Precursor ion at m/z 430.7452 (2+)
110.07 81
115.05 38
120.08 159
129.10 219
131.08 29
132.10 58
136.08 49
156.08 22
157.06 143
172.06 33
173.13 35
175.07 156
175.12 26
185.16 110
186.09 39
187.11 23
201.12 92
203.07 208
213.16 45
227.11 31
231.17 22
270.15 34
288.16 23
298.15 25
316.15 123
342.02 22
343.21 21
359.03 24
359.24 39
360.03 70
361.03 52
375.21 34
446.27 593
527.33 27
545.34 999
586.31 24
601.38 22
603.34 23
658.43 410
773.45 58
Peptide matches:
#1 SDIVSRAL - high, 99%
Modifications: none
Backbone bonds with an ion: 6 of 7
Precursor neutral mass: 859.476 Da
Residues whose order the peaks leave open: R6-A7
Interpreted peaks: y1+ at 132.10, a2+ at 175.07, internal-IV-CO at 185.16, internal-VS at 187.11, b2+ at 203.07, internal-IV at 213.16, a3+ at 288.16, b3+ at 316.15, internal-VSR at 343.21, y3+ at 359.24, y4+ at 446.27, y5-H2O+ at 527.33, y5+ at 545.34, y6+ at 658.43, y7+ at 773.45

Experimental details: The study covers Escherichia coli and Homo sapiens. Sample details: strain: A549; material: cells. No enzymatic digestion preceded the measurement of these peptides. Tandem mass spectra were obtained on Orbitrap Exploris 480 by means of HCD fragmentation.